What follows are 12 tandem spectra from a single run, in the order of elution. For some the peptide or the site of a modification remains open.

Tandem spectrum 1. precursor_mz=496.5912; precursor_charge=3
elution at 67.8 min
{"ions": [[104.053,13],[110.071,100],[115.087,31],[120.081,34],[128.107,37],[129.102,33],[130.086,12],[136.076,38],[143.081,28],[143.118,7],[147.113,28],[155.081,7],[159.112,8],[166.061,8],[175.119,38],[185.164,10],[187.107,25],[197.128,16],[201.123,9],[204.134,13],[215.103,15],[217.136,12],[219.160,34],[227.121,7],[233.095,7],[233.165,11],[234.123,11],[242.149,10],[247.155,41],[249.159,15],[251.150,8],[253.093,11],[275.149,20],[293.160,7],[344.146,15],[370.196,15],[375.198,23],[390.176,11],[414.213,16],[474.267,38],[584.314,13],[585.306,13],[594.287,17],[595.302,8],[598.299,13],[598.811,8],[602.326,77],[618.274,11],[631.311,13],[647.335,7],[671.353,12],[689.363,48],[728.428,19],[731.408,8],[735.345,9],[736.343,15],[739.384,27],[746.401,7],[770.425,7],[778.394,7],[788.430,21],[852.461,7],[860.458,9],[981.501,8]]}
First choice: (+42.01)-LHDVELHQVAER, probability 70% / none of these, probability 30%
Peaks accounted for:
110.071  Imm-H
128.107  a1
175.119  y1
275.149  b2-18
293.160  b2
344.146  int DVE
370.196  y6^2
375.198  y3
390.176  b3-18
474.267  y4
584.314  y5-18
598.299  y10^2
602.326  y5
739.384  y6
852.461  y7
981.501  y8

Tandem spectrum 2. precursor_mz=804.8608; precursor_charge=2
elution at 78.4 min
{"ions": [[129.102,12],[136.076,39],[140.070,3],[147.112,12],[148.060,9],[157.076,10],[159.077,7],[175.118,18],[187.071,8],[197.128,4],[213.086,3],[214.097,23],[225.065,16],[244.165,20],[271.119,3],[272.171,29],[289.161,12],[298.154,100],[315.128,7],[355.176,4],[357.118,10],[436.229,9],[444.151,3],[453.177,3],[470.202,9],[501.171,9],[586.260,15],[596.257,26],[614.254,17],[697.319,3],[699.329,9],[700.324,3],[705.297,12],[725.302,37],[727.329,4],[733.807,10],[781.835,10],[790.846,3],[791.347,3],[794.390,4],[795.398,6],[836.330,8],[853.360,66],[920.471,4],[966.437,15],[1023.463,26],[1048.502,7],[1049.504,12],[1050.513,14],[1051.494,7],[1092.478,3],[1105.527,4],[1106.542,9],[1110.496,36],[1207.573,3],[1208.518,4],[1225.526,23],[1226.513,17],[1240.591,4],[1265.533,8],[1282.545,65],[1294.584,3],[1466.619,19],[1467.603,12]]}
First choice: no peptide assigned

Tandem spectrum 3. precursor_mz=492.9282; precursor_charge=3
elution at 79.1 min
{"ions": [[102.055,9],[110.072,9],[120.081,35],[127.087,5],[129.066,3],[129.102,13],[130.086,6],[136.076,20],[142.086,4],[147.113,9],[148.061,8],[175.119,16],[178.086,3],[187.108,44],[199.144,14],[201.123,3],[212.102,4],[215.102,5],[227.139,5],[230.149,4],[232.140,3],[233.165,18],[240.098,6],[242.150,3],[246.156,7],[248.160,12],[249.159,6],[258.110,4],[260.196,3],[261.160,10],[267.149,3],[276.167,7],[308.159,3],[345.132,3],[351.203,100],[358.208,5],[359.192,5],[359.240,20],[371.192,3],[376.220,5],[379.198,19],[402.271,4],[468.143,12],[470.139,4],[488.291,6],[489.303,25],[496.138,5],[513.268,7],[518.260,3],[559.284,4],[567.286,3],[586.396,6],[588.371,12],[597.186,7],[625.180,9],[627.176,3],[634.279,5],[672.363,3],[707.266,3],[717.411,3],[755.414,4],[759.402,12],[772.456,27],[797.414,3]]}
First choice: FLEQQNQ(+0.98)VLQTK, probability 65% / FLEQQ(+0.98)NQVLQTK, probability 15% / FLEQQN(+0.98)QVLQTK, probability 15%
Too few site-determining ions to place the modification firmly.
Peaks accounted for under the best match:
102.055  Imm-E
120.081  Imm-F
129.102  y1-18
130.086  y1-17
147.113  y1
230.149  y2-18
233.165  a2
248.160  y2
261.160  b2
358.208  y3-18
359.192  y3-17
371.192  int LEQ
376.220  y3
489.303  y4
518.260  b4
588.371  y5
717.411  y6

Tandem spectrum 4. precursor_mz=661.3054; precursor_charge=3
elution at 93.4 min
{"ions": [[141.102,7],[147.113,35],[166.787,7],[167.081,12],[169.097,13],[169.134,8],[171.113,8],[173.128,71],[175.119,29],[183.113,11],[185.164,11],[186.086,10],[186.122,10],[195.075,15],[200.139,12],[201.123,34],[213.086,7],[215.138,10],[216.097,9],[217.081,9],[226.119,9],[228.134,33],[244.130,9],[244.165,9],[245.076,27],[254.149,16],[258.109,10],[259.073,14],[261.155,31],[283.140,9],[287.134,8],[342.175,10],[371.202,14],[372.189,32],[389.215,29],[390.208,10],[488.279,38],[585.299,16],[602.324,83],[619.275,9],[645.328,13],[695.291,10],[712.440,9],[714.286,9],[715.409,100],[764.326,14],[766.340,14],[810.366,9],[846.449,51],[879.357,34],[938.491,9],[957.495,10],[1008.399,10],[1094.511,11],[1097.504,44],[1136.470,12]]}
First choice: (+42.01)-M(+15.99)SMKEVDEQMLNVQNK, probability 65% / (+42.01)-MSM(+15.99)KEVDEQMLNVQNK, probability 20% / none of these, probability 15%
Too few site-determining ions to place the modification firmly.
Peaks accounted for under the best match:
147.113  y1
200.139  int LN-28
213.086  b2-64
217.081  int DE-28
228.134  int LN
244.130  y2-17
245.076  int DE
258.109  int EQ
259.073  b2-18
261.155  y2
342.175  int NVQ
371.202  y3-18
372.189  y3-17
389.215  y3
488.279  y4
585.299  y5-17
602.324  y5
715.409  y6
764.326  b6
846.449  y7
879.357  b7
1008.399  b8

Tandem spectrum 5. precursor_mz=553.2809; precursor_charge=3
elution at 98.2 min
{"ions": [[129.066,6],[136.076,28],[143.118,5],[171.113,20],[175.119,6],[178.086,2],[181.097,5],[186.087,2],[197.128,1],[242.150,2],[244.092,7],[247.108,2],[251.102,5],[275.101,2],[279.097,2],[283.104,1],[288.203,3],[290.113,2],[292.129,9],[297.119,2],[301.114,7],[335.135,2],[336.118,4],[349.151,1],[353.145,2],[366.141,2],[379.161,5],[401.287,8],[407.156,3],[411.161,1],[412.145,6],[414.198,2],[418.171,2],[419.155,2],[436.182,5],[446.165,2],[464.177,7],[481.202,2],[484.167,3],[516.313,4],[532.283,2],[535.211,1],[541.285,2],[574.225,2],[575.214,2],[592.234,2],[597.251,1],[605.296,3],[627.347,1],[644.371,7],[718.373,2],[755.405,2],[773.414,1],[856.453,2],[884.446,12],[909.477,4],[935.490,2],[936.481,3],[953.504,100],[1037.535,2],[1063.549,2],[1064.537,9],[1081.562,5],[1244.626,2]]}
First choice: IGAGDYQPT(-18.01)EQDILR, probability 80% / IGAGDYQPTE(-18.01)QDILR, probability 5%
Too few site-determining ions to place the modification firmly.
Organism: Mus musculus
Peaks accounted for under the best match:
129.066  int GA
136.076  Imm-Y
143.118  a2
171.113  b2
175.119  y1
181.097  int PT(-18.01)
186.087  int GAG
242.150  b3
244.092  int QD
251.102  int DY-28
279.097  int DY
288.203  y2
292.129  int YQ
301.114  int GAGD
336.118  int GDY
401.287  y3
407.156  int DYQ
414.198  b5
464.177  int GDYQ
516.313  y4
532.283  y9-18^2
541.285  y9^2
627.347  y5-17
644.371  y5
755.405  y6-18
773.414  y6
856.453  y7
935.490  y8-18
936.481  y8-17
953.504  y8
1063.549  y9-18
1064.537  y9-17
1081.562  y9
1244.626  y10

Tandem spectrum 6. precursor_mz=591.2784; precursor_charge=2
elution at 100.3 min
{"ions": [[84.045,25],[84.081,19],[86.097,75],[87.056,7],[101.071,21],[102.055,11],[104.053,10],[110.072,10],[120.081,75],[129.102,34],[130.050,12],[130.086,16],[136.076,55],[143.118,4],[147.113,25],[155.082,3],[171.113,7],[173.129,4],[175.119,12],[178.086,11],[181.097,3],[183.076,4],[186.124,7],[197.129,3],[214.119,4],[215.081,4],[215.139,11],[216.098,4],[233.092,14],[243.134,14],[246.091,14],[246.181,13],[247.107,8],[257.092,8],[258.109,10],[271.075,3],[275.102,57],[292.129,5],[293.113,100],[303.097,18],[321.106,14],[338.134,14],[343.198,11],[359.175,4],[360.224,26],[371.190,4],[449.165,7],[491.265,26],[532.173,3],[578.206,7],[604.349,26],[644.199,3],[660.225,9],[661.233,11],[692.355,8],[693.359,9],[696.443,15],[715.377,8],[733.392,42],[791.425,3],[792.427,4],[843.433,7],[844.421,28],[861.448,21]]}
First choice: (+27.99)-EYQELMNVK, probability 85% / none of these, probability 15%
Precursor error: -1.0 ppm
Matched intensity: 70%
Bond coverage: 7 of 8
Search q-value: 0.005
Peaks accounted for:
84.045  Imm-E-18
84.081  Imm-K-17
86.097  Imm-L/I
87.056  Imm-N
101.071  Imm-Q
102.055  Imm-E
104.053  Imm-M
129.102  y1-18
130.050  a1
130.086  y1-17
136.076  Imm-Y
147.113  y1
186.124  int NV-28
214.119  int NV
215.139  int EL-28
243.134  int EL
246.091  int MN
246.181  y2
258.109  int QE
292.129  int YQ
293.113  a2
303.097  b2-18
321.106  b2
343.198  y3-17
359.175  int LMN
360.224  y3
371.190  int QEL
449.165  b3
491.265  y4
578.206  b4
604.349  y5
715.377  y6-18
733.392  y6
843.433  y7-18
844.421  y7-17
861.448  y7

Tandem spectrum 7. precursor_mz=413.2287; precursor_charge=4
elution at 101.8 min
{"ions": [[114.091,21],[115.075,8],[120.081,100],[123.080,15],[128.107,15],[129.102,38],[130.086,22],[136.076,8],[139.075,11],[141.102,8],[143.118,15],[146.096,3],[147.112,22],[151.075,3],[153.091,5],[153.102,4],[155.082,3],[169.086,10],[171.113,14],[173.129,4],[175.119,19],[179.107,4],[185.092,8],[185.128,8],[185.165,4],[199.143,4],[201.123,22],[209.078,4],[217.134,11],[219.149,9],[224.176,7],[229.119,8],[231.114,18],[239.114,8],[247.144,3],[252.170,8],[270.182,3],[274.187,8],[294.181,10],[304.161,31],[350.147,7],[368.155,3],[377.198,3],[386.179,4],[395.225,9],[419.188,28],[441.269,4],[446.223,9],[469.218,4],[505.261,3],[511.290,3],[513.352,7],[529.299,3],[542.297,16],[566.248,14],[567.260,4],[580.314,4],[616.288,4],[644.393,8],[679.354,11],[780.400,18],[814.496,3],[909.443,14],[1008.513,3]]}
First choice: (+42.01)-VKTTGIVETHFTFK, probability 90%
Precursor error: +2.0 ppm
Matched intensity: 46%
Bond coverage: 10 of 13
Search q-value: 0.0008
Peaks accounted for:
114.091  a1
120.081  Imm-F
129.102  y1-18
130.086  y1-17
147.112  y1
252.170  b2-18
270.182  b2
294.181  y2
350.147  int ETH-18
368.155  int ETH
386.179  int THF
395.225  y3
446.223  y7-18^2
511.290  b5-18
529.299  b5
542.297  y4
679.354  y5
780.400  y6
909.443  y7
1008.513  y8

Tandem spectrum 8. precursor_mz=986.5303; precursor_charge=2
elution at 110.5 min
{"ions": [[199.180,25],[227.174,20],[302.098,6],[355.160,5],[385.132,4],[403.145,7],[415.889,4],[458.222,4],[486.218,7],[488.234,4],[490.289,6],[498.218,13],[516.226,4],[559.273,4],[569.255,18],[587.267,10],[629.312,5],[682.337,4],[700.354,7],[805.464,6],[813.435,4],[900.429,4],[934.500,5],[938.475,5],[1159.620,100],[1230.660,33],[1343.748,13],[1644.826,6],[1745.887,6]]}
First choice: IITN(+0.98)GELAPQETTITEIK, probability 85% / none of these, probability 15%
Precursor error: +2.5 ppm
Matched intensity: 73%
Bond coverage: 8 of 17
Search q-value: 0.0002
Organism: Mus musculus
Peaks accounted for:
199.180  a2
227.174  b2
302.098  int N(+0.98)GE
355.160  int PQE
403.145  int TN(+0.98)GE
490.289  y4
629.312  b6
805.464  y7
813.435  b8
934.500  y8
1159.620  y10
1230.660  y11
1343.748  y12
1644.826  y15
1745.887  y16

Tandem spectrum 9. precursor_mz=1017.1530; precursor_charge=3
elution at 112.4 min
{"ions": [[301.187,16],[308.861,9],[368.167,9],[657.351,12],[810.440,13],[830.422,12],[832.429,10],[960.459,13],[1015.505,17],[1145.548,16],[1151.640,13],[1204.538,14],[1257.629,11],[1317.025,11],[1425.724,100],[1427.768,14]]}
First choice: ASLKEDSTQEDVTSMPALENAATEEVGPK with an M+2 precursor, probability 90%
Matched intensity: 63%
Bond coverage: 7 of 28
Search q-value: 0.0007
Organism: Mus musculus
Peaks accounted for:
301.187  y3
830.422  y8
960.459  b9
1015.505  y10
1204.538  b11
1257.629  y12
1425.724  y14

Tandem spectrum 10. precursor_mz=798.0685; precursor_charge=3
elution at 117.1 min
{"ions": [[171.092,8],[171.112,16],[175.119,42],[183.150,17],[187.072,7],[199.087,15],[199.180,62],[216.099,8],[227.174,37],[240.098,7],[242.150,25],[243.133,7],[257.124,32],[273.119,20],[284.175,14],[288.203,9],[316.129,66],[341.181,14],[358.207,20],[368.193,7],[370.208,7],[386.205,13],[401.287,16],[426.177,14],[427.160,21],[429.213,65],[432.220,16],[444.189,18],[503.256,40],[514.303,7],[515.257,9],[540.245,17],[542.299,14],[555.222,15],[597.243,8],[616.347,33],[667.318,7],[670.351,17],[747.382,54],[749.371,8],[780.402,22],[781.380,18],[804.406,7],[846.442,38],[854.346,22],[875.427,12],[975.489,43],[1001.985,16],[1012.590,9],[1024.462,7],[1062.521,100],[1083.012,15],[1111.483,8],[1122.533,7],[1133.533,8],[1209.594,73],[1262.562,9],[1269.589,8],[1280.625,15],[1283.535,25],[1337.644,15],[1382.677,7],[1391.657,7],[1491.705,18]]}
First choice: ILYNGPEITKEEEAC(+57.02)QDLLR with an M+1 precursor, probability 90%
Matched intensity: 22%
Bond coverage: 9 of 19
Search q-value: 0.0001
Organism: Mus musculus
Peaks accounted for:
175.119  y1
199.180  a2
227.174  b2
288.203  y2
401.287  y3
429.213  y7-18^2
804.406  y6
875.427  y7
1083.012  y18^2
1133.533  y9
1262.562  y10
1491.705  y12

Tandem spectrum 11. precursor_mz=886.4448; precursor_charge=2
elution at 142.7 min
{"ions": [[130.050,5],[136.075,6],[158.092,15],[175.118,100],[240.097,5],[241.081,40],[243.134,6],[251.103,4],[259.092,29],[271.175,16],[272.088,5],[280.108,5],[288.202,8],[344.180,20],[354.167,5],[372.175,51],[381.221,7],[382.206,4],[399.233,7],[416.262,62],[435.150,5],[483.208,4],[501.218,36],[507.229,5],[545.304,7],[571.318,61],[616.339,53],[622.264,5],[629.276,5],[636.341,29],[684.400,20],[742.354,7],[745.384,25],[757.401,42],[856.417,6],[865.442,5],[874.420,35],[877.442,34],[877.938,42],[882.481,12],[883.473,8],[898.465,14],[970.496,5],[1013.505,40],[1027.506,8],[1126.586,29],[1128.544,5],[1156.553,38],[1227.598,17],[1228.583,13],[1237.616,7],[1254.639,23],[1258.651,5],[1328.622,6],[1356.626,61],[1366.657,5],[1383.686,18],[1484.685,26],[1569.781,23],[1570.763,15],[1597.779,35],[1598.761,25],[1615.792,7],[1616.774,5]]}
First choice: none found

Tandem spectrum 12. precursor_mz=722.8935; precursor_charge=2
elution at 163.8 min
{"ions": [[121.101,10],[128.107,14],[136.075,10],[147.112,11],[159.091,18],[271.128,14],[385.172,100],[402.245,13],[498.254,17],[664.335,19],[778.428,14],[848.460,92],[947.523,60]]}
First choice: (+42.01)-LDNLVAIFDINR, probability 90%
Precursor error: +0.2 ppm
Matched intensity: 84%
Bond coverage: 6 of 11
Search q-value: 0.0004
Peaks accounted for:
128.107  a1
271.128  b2
385.172  b3
402.245  y3
498.254  b4
664.335  y5
848.460  y7
947.523  y8

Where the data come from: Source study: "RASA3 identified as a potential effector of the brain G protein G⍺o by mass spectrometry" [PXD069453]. The specimen is from Mus musculus. The study asks whether activated Gαo directly binds effector proteins in the brain. Gαo complexes were immunopurified from mouse brain lysates pretreated with GDP or GTPγS, with control IgG immunoprecipitations as negative controls, in triplicate, and analysed by LC-MS/MS to find proteins enriched with active Gαo. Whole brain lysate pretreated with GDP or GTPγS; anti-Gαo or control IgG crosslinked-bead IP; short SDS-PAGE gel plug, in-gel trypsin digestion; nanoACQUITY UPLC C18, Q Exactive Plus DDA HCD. Recorded for this sample: material: whole brain lysate immunoprecipitate; treatment: anti-Gαo IP, GDP; dose: 100 µM nucleotide; extract: gel plug in-gel tryptic digest. The digestion used trypsin. Measurements were performed with Q Exactive Plus as the instrument.